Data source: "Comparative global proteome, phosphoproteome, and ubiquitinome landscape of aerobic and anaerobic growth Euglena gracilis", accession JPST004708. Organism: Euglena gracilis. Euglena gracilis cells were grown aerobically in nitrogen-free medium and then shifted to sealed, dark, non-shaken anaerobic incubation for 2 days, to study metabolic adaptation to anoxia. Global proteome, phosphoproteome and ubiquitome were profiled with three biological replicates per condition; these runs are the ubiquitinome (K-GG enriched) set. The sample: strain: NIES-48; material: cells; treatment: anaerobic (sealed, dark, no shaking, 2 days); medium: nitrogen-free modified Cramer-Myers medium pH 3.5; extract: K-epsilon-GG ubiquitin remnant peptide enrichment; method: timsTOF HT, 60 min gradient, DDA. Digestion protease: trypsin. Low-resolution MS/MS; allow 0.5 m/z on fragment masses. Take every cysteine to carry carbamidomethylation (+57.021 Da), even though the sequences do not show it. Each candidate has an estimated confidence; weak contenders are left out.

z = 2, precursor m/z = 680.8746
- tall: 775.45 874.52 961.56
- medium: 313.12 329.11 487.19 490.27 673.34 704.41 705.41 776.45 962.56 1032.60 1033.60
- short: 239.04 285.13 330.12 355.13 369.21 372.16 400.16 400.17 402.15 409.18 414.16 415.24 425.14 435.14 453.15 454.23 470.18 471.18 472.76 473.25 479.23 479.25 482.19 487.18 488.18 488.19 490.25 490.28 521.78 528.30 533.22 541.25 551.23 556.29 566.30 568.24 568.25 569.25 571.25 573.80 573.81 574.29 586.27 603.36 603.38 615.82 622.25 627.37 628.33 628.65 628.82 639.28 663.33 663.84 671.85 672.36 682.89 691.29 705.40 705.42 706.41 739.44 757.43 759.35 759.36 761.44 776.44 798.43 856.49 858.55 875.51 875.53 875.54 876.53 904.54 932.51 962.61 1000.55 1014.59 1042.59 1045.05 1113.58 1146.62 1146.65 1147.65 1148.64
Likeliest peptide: DVNASVATIK(gg)TK (confidence 0.99)
Modifications: a diglycine remnant of ubiquitin on K10 | Chemical formula: C57H101N17O21 | Calculated monoisotopic mass: 1359.7358 Da | Precursor mass error: -0.8 ppm | Share of listed intensity explained: 48% | Bond coverage: 9 of 11 | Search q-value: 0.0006 | Observed mass: 1359.735 Da | Order taken from the database: D1-V2, T11-K12
Fragment assignments: 329.11 b3, 372.16 a4, 400.17 b4, 470.18 b5-17, 473.25 y3-17, 487.19 b5, 490.27 y3, 568.25 b6-18, 573.80 y10(2+), 586.27 b6, 603.38 y4, 639.28 b7-18, 671.85 p-18(2+), 704.41 y5, 705.40 y5 13C, 757.43 y6-18, 775.45 y6, 776.44 y6 13C, 856.49 y7-18, 874.52 y7, 875.51 y7 13C, 961.56 y8, 962.56 y8 13C, 1014.59 y9-18, 1032.60 y9, 1033.60 y9 13C, 1113.58 b10, 1146.65 y10